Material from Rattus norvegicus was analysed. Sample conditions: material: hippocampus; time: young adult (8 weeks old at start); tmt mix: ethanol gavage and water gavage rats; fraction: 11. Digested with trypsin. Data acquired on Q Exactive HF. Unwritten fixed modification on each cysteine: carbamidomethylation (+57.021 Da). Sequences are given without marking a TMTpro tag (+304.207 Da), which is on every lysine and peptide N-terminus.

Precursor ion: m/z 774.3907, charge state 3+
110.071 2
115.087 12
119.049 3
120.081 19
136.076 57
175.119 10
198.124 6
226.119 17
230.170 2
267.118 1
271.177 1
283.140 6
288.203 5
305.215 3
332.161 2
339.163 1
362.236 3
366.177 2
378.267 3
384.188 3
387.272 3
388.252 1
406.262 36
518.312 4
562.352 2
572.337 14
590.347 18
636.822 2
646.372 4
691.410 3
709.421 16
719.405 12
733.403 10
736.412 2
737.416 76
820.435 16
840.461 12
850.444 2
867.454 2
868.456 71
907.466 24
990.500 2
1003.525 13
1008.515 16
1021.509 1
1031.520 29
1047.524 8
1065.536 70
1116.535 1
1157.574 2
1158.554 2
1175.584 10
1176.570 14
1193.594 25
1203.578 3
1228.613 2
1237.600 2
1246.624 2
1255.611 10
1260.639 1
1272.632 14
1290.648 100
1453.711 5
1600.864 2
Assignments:
mz,ion
175.119,y1
288.203,y2
387.272,y3
518.312,y4
646.372,y5
733.403,y6
820.435,y7
907.466,y8
1008.515,y9
1065.536,y10
1193.594,y11
1290.648,y12
1453.711,y13
406.262,b1
590.347,b3
737.416,b4
868.456,b5
1031.520,b6
271.177,y2-17
990.500,y9-18
1047.524,y10-18
1175.584,y11-18
1176.570,y11-17
1272.632,y12-18
636.822,y12-18(2+)
572.337,b3-18
719.405,b4-18
850.444,b5-18
378.267,a1
562.352,a3
709.421,a4
840.461,a5
1003.525,a6
198.124,internal PQ-28
226.119,internal PQ
283.140,internal PQG
332.161,internal PSF
384.188,internal PQGT
120.081,F immonium
136.076,Y immonium
305.215,whole tag
Best hit: TPSFMYPQGTSSSQMVLR - 99%
Mods: only the fixed ones | Chemical formula: C95[13C]7H162N24[15N]2O31S2 | Share of listed intensity explained: 92% | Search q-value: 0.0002 | Protein match: Neurofascin (Nfasc, P97685) | Residues the ladder does not order: P2-S3